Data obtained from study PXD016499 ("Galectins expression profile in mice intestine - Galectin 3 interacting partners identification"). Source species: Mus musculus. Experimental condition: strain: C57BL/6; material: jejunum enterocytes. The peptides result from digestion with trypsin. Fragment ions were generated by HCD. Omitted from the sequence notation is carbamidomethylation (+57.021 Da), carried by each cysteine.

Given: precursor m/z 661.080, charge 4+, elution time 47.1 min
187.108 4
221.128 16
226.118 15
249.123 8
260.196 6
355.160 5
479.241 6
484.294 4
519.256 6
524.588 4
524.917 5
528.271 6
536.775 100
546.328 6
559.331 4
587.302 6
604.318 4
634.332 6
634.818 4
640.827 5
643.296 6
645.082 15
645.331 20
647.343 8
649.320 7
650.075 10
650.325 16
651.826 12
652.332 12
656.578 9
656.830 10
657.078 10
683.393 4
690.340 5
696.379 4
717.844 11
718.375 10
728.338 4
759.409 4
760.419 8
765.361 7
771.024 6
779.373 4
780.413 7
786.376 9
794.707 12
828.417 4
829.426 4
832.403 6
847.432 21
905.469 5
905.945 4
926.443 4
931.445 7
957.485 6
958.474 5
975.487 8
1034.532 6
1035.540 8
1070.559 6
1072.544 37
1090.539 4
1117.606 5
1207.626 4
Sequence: (ac)-TSNRPLM(ox)VIHHLDECPHSQALK - 0.40
Observed mass: 2640.291 Da
Ion assignments: 260.196 y2, 546.328 y5, 683.393 y6, 649.320 y11++, 717.844 y12++, 786.376 y13++, 524.588 y13+++, 957.485 b8, 479.241 b8++, 1070.559 b9, 1207.626 b10, 604.318 b10++, 931.445 b15++, 728.338 b18+++, 771.024 b19+++, 794.707 b20+++, 832.403 b21+++, 645.082 precursor-CH4SO++++, 656.578 precursor-H2O++++, 656.830 precursor-NH3++++, 634.332 internal-PHSQAL, 645.331 precursor-CH4SO++++ M+1, 657.078 precursor-NH3++++ M+1